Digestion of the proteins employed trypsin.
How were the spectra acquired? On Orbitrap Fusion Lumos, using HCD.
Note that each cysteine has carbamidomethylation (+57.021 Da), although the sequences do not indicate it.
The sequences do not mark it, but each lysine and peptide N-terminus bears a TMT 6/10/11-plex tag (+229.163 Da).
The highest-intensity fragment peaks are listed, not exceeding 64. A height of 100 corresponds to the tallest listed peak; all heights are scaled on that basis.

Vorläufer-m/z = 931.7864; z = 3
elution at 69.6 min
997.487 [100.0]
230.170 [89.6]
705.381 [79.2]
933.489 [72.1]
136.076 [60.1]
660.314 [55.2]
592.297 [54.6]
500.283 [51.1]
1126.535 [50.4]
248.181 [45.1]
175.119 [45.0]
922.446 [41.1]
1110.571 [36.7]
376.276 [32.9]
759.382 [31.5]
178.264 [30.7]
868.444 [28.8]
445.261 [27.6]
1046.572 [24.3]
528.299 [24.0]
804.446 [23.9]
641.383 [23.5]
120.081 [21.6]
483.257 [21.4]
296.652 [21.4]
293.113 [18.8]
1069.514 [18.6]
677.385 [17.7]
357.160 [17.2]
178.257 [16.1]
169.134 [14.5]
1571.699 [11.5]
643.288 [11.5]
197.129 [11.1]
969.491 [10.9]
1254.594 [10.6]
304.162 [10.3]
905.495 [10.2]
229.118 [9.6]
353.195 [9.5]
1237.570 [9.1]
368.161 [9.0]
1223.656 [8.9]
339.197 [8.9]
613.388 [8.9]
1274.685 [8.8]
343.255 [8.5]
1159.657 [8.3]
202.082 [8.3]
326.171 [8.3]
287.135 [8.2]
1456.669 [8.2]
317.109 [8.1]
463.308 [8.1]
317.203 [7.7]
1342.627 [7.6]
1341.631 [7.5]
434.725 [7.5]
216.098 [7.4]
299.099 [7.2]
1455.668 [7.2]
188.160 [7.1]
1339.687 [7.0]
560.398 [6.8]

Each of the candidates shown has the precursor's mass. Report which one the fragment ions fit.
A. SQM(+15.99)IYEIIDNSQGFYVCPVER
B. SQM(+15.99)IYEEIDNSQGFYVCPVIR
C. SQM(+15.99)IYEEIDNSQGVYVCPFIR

A, that is, SQM(+15.99)IYEIIDNSQGFYVCPVER. b and y ions that find a matching peak: 19 for A, 9 for B and 9 for C.

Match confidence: secure
Annotated peaks:
120.08,imm. F
136.08,imm. Y
169.13,internal PV-CO
175.12,y1
197.13,internal PV
202.08,internal NS
216.10,internal SQ
229.12,internal ID
230.17,whole tag
287.14,y2-NH3
293.11,internal YE
299.10,internal DNS-H2O
304.16,y2
317.11,internal DNS
317.20,b1
326.17,internal PVE
357.16,internal VCP
368.16,internal GFY
445.26,b2
483.26,y4-NH3
500.28,y4
528.30,b3-CH4SO
592.30,b3
641.38,b4-CH4SO
643.29,y5-NH3
660.31,y5
677.39,a4
705.38,b4
759.38,y6
804.45,b5-CH4SO
868.44,b5
922.45,y7
933.49,b6-CH4SO
969.49,a6
997.49,b6
1046.57,b7-CH4SO
1069.51,y8
1110.57,b7
1126.54,y9
1159.66,b8-CH4SO
1223.66,b8
1237.57,y10-NH3
1254.59,y10
1274.69,b9-CH4SO
1341.63,y11
1342.63,y11 13C
1455.67,y12
1456.67,y12 13C